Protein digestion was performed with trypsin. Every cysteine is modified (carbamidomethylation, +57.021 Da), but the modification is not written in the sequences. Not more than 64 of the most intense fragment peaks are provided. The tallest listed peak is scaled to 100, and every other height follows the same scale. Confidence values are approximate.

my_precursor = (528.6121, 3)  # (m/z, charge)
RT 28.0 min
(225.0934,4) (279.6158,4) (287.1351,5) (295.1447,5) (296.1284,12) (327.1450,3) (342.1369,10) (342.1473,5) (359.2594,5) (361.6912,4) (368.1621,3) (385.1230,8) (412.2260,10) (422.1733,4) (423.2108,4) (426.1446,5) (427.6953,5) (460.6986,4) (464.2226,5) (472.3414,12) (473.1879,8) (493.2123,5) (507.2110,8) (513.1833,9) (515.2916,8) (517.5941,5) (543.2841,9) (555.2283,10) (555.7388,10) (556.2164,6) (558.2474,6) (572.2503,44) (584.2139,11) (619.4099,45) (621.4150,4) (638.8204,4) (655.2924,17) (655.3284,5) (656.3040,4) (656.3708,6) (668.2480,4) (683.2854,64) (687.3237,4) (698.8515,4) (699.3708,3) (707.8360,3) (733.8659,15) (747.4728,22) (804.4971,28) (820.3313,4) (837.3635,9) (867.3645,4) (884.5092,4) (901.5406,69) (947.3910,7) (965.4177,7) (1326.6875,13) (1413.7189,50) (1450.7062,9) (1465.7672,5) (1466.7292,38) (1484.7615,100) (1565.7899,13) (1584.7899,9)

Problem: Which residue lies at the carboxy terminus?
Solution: Lysine, i.e. K.

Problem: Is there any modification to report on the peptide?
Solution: The answer is no.

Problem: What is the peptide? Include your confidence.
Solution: VASHCQPGQFIIVK, probability 99%

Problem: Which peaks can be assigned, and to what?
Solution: y13 1484.7615, y8 901.5406, b6 683.2854, y12 1413.7189, y5 619.4099, y13-H2O 1466.7292, y7 804.4971, y6 747.4728, a6 655.2924, y13-H2O²⁺ 733.8659, y11 1326.6875, y4 472.3414, b5 555.2283, b8 837.3635, internal-SHCQ 513.1833, internal-PGQFI 543.2841, internal-SHC 385.1230, b9-H2O 947.3910, b9 965.4177, internal-PGQFII 656.3708, b6²⁺ 342.1473, y3 359.2594, y11-NH3²⁺ 655.3284, b8-NH3 820.3313, y12-NH3²⁺ 698.8515, y8-NH3 884.5092